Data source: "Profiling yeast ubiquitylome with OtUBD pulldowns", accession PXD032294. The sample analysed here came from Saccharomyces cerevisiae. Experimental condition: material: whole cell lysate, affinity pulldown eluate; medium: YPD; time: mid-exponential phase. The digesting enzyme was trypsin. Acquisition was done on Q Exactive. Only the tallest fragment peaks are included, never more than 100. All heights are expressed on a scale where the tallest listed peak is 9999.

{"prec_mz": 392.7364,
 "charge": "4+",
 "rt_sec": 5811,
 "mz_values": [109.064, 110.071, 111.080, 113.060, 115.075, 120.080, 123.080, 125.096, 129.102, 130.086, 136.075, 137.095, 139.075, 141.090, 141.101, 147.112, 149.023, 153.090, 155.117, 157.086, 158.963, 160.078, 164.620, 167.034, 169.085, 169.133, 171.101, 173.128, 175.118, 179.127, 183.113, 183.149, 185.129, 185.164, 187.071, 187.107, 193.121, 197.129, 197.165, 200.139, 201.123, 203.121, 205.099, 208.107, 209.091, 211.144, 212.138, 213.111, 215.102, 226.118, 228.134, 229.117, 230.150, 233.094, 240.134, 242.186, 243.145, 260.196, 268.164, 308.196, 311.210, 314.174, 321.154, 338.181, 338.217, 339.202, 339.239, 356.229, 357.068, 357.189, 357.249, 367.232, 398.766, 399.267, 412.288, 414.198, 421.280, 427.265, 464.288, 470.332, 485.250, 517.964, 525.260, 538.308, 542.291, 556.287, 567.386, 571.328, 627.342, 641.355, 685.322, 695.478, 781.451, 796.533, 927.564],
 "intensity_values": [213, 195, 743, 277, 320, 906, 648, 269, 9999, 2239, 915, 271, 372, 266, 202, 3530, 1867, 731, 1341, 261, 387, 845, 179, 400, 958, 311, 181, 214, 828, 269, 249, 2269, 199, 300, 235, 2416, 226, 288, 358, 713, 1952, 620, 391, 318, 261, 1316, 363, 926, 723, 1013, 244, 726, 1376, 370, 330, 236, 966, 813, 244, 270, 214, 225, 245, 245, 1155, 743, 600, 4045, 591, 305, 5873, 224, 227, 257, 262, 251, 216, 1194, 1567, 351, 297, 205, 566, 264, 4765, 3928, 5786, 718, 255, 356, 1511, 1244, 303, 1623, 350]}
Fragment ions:
* 129.102 = y1-H2O
* 357.249 = y3
* 567.386 = y5
* 542.291 = b5
* 356.229 = b3
* 147.112 = y1
* 187.107 = internal DV-CO
* 183.149 = internal PL-CO
* 130.086 = y1-NH3
* 796.533 = y7
* 464.288 = y8²⁺
* 230.150 = internal TK
* 211.144 = internal PL
* 695.478 = y6
* 427.265 = b4
* 338.217 = b3-H2O
* 226.118 = b2-NH3
* 243.145 = b2
* 260.196 = y2
* 339.202 = b3-NH3
* 215.102 = internal DV
* 571.328 = y10²⁺
* 200.139 = internal NI-CO
* 339.239 = y3-H2O
* 525.260 = b5-NH3
* 205.099 = internal MT-CO
* 233.094 = internal MT
* 212.138 = internal TK-H2O
* 641.355 = b6
* 470.332 = y4
* 927.564 = y8
* 308.196 = internal PLP
* 179.127 = y3²⁺
* 399.267 = a4
* 414.198 = internal NIAD
* 228.134 = internal NI
* 242.186 = y2-H2O
* 187.071 = internal AD
* 398.766 = y7²⁺
* 421.280 = internal PLPI
* 185.129 = internal IA
Best hit: KNIADVMTKPLPIK, 99%
Modified residues: none; Elemental formula: C71H126N18O19S; Matched intensity: 67%; Bonds covered: 12 of 13; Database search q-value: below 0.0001; Precursor neutral mass: 1566.916 Da; Stretches of unproven order: K1-N2